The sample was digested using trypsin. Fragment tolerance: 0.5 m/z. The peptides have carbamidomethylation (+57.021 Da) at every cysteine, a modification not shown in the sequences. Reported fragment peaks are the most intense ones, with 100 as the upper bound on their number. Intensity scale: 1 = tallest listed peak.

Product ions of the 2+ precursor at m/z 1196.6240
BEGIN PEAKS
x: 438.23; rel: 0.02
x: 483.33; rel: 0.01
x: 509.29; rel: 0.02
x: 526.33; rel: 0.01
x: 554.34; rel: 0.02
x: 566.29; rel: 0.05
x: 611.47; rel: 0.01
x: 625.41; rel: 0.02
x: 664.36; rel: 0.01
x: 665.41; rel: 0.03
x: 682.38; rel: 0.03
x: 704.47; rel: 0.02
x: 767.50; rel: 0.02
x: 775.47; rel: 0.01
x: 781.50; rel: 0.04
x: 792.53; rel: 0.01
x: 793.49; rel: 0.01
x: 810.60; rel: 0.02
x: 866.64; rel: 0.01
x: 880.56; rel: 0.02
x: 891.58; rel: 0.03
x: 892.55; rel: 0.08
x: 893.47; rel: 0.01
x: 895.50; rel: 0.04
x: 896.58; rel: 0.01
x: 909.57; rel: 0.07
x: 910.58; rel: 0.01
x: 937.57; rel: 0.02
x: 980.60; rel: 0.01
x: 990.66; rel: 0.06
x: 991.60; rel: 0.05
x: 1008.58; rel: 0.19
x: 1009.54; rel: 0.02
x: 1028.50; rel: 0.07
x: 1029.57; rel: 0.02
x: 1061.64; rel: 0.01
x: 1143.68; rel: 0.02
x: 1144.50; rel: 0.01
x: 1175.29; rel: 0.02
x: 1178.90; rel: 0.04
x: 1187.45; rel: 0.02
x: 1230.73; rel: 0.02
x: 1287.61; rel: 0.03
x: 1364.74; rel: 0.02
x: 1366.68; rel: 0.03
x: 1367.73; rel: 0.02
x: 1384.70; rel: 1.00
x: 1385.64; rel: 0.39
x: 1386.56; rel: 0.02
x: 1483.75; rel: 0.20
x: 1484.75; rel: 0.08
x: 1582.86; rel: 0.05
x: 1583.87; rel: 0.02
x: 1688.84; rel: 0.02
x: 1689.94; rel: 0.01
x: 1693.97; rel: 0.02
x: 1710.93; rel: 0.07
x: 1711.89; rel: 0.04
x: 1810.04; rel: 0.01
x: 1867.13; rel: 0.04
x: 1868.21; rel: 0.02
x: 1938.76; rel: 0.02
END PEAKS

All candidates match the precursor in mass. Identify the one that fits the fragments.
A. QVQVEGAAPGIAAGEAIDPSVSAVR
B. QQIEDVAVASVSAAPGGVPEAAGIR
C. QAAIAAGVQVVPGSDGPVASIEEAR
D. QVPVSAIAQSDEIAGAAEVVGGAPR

QAAIAAGVQVVPGSDGPVASIEEAR (C).

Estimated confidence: 99%
What each peak is:
b5-NH3 438.23
b6-NH3 509.29
b6 526.33
b7-NH3 566.29
b8-H2O 664.36
b8-NH3 665.41
b8 682.38
y6 704.47
b9 810.60
b10-H2O 891.58
b10-NH3 892.55
b10-NH3 M+1 893.47
b10 909.57
b10 M+1 910.58
b11-H2O 990.66
b11 1008.58
b11 M+1 1009.54
y10 1028.50
y10 M+1 1029.57
y11 1143.68
y11 M+1 1144.50
y13 1287.61
b15 1364.74
y14-H2O 1366.68
y14 1384.70
y14 M+1 1385.64
y15 1483.75
y15 M+1 1484.75
y16 1582.86
y16 M+1 1583.87
y17 1710.93
y17 M+1 1711.89
y19 1867.13
y19 M+1 1868.21